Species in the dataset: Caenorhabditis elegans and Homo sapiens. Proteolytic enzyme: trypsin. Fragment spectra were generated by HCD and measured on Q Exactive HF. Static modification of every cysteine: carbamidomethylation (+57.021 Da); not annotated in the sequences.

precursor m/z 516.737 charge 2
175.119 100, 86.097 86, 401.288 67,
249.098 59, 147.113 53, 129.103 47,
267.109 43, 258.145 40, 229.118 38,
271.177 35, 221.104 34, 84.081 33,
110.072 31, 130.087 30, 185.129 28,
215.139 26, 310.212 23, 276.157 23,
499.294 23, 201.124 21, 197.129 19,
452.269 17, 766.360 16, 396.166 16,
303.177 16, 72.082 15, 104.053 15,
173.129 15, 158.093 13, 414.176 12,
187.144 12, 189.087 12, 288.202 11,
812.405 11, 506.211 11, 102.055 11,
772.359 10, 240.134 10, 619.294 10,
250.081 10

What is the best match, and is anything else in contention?
EHFLDDEK
Match confidence: 0.99

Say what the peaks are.
86.097 [immonium L/I]; 249.098 [b2-H2O]; 147.113 [y1]; 129.103 [y1-H2O]; 267.109 [b2]; 258.145 [y2-H2O]; 84.081 [immonium K-NH3]; 110.072 [immonium H]; 130.087 [y1-NH3]; 276.157 [y2]; 766.360 [y6]; 396.166 [b3-H2O]; 414.176 [b3]; 506.211 [y4]; 102.055 [a1]; 619.294 [y5]